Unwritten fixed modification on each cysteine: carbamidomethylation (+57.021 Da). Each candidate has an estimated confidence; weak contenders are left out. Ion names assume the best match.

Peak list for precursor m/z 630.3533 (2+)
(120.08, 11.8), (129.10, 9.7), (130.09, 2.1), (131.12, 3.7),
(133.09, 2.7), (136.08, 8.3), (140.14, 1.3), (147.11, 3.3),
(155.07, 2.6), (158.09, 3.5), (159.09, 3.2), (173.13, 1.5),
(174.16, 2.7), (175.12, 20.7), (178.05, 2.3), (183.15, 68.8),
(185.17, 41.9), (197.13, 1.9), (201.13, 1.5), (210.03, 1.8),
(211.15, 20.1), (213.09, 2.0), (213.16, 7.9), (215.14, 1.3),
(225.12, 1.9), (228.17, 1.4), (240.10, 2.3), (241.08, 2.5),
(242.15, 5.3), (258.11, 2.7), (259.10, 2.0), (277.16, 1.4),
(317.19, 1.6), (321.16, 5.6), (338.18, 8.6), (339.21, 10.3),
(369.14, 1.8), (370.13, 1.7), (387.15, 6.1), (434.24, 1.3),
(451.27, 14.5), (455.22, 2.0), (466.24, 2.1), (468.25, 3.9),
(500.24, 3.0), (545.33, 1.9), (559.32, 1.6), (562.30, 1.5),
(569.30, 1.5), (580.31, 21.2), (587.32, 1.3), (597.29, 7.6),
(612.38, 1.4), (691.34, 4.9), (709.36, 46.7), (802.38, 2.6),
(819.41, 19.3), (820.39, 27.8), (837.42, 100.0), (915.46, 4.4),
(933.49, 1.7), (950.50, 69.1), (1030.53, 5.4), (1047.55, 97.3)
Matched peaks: {"imm Y": 136.08, "y1-NH3": 158.09, "y1": 175.12, "internal PL-CO": 183.15, "a2": 185.17, "internal VP": 197.13, "internal PL": 211.15, "b2": 213.16, "internal QE-H2O": 240.10, "internal EE-H2O": 241.08, "internal LQ": 242.15, "internal QE": 258.11, "internal EE": 259.10, "internal IY": 277.16, "y2-NH3": 321.16, "y2": 338.18, "internal PLQ": 339.21, "internal QEE-H2O": 369.14, "internal QEE": 387.15, "y3-NH3": 434.24, "y3": 451.27, "internal PLQE": 468.25, "internal LQEE": 500.24, "y4-H2O": 562.30, "y4": 580.31, "internal PLQEE": 597.29, "y5-H2O": 691.34, "y5": 709.36, "y6-H2O": 819.41, "y6-NH3": 820.39, "y6": 837.42, "y7": 950.50, "y8-NH3": 1030.53, "y8": 1047.55}
Best candidate: LVPLQEEIYR (0.99)
Modified residues: none; Chemical formula: C58H94N14O17; Precursor error: -0.1 ppm; Bond coverage: 8 of 9; Organism: Homo sapiens; Order not shown by the fragments: L1-V2

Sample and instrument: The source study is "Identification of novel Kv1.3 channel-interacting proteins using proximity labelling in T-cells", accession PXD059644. The biological source of the sample is Homo sapiens. The sample: strain: Jurkat clone E6-1; material: cells; medium: RPMI-1640 with 10% FBS. The proteins underwent trypsin digestion. Mass spectrometer: Q Exactive. The peak lists were processed by MaxQuant, which moves fragments of known charge to their 1+ m/z.